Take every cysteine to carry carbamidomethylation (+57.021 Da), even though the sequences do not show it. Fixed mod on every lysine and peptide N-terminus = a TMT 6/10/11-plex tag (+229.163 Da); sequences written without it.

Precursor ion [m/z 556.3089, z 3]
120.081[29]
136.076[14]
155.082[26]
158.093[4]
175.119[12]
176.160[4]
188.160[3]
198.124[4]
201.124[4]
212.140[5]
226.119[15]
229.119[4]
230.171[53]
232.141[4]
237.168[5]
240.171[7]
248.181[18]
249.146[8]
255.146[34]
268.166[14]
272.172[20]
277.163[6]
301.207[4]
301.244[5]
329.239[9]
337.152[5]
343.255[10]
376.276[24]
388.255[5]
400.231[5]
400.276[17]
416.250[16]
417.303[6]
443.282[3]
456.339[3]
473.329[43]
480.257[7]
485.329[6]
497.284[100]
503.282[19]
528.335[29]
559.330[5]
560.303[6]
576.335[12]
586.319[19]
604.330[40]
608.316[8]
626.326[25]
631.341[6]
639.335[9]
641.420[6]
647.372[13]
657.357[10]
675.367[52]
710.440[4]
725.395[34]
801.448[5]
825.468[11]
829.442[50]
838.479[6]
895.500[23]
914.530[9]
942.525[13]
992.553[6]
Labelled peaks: 175.12 [y1 +R] | 272.17 [y2 +P] | 400.23 [y3 +Q] | 497.28 [y4 +P] | 249.15 [y4^2] | 626.33 [y5 +E] | 725.40 [y6 +V] | 838.48 [y7 +L] | 895.50 [y8 +G] | 992.55 [y9 +P] | 416.25 [b1 +W] | 503.28 [b2 +S] | 604.33 [b3 +T] | 675.37 [b4 +A] | 829.44 [b6 +PG] | 942.53 [b7 +L] | 158.09 [y1-17] | 255.15 [y2-17] | 480.26 [y4-17] | 608.32 [y5-18] | 586.32 [b3-18] | 657.36 [b4-18] | 388.26 [a1] | 576.34 [a3] | 647.37 [a4] | 801.45 [a6] | 914.53 [a7] | 155.08 [internal PG] | 198.12 [internal PQ-28] | 201.12 [internal VE-28] | 226.12 [internal PQ] | 229.12 [internal VE] | 268.17 [internal PGL] | 230.17 [whole tag]
Top candidate: WSTAPGLVEPQPR (99%)
Chemical formula: C73[13C]4H120N19[15N]O21
Intensity explained: 69%
Taxon: Mus musculus
Residues the ladder does not order: none

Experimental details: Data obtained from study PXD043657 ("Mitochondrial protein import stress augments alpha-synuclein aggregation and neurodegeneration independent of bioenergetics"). Sample organism: Mus musculus. Conditions of this sample: material: spinal cord, Triton X-100 insoluble fraction; extract: 0.5% Triton X-100 insoluble fraction. Proteins were cut into peptides with trypsin. The spectra were recorded on Orbitrap Fusion Lumos.